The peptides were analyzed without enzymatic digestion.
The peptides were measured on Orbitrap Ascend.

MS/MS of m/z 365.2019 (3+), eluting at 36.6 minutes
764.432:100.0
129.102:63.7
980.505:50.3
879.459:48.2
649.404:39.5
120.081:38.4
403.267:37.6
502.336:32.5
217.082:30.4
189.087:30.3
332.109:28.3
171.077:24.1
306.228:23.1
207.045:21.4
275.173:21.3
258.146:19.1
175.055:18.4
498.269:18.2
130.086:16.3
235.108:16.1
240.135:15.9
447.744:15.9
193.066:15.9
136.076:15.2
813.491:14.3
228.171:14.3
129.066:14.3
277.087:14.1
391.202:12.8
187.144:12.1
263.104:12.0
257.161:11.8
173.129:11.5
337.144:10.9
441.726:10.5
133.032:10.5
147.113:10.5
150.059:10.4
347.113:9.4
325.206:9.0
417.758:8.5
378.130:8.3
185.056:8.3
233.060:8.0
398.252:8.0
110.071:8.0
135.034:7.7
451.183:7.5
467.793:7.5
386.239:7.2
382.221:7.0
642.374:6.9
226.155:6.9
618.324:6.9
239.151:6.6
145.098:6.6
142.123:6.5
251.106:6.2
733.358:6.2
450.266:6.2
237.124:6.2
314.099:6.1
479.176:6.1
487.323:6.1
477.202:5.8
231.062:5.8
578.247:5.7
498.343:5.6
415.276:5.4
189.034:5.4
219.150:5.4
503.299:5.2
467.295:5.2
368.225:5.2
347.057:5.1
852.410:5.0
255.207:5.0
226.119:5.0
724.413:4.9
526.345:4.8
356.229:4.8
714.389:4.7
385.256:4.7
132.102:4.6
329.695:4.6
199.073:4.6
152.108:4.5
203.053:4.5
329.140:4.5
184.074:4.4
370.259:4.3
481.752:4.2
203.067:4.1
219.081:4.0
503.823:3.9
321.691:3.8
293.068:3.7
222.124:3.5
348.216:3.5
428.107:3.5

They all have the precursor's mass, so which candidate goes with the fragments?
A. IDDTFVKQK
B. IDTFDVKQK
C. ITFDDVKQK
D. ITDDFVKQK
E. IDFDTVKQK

Pick D, ITDDFVKQK.

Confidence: 99%
What each peak is: 120.081 (Imm-F) | 129.102 (y1-H2O) | 130.086 (y1-NH3) | 147.113 (y1) | 187.144 (a2) | 257.161 (y2-H2O) | 258.146 (y2-NH3) | 275.173 (y2) | 314.099 (int(TDD-H2O)) | 325.206 (y5++) | 332.109 (int(TDD)) | 356.229 (int(VKQ)) | 378.130 (int(DDF)) | 385.256 (y3-H2O) | 386.239 (y3-NH3) | 403.267 (y3) | 477.202 (int(DDFV)) | 479.176 (int(TDDF)) | 481.752 (y8-H2O++) | 502.336 (y4) | 503.299 (int(FVKQ)) | 649.404 (y5) | 764.432 (y6) | 879.459 (y7) | 980.505 (y8)